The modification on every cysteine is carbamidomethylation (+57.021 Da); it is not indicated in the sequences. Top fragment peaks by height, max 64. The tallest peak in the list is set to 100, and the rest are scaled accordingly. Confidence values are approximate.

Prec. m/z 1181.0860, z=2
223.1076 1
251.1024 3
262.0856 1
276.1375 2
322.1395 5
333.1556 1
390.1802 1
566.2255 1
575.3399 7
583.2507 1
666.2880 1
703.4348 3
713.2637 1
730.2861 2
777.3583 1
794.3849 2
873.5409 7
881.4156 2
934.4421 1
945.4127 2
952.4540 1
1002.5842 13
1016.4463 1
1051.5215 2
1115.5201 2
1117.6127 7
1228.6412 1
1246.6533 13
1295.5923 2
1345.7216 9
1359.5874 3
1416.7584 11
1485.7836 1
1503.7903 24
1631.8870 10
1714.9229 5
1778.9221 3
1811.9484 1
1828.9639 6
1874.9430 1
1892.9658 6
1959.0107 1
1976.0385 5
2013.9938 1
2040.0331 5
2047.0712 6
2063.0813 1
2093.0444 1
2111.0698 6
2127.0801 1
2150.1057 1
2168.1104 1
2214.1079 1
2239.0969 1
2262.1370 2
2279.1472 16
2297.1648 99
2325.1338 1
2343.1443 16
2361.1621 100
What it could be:
#1 SYAFNM[Oxidation]KSAVEDEGLKGK[Trimethyl]ISE - good, 85%
#2 something unlisted - speculative, 15%
Modifications: oxidation on M6 and trimethylation on K18
Elemental formula: C103H165N25O36S
Cleavages seen: 17 of 20
Organism: Homo sapiens
Observed mass: 2360.157 Da
Ion assignments: 223.11 a2, 251.10 b2, 322.14 b3, 333.16 internal AFN, 390.18 internal NM[Oxidation]K, 566.23 b5-NH3, 575.34 y5, 583.25 b5, 666.29 b6-CH4SO, 703.43 y6, 713.26 b6-NH3, 730.29 b6, 794.38 b7-CH4SO, 873.54 y8, 881.42 b8-CH4SO, 945.41 b8, 952.45 b9-CH4SO, 1002.58 y9, 1016.45 b9, 1051.52 b10-CH4SO, 1115.52 b10, 1117.61 y10, 1228.64 y11-H2O, 1246.65 y11, 1295.59 b12-CH4SO, 1345.72 y12, 1359.59 b12, 1416.76 y13, 1485.78 y14-H2O, 1503.79 y14, 1631.89 y15, 1714.92 y16-CH4SO, 1778.92 y16, 1828.96 y17-CH4SO, 1874.94 y17-H2O, 1892.97 y17, 1976.04 y18-CH4SO, 2013.99 b18, 2040.03 y18, 2047.07 y19-CH4SO, 2063.08 b19-CH4SO, 2093.04 y19-H2O, 2111.07 y19, 2127.08 b19, 2150.11 b20-CH4SO, 2214.11 b20, 2361.16 precursor

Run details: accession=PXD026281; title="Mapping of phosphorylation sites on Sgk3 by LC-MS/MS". The sample was obtained from Homo sapiens. The sample: strain: HEK 293T cells (expression host); material: purified recombinant Sgk3 protein; extract: GluC digest. The protein sample was treated with Glu-C for digestion. Measurements were performed with Q Exactive as the instrument. Processing: isotope clusters collapsed and converted to charge 1; other peaks left as measured.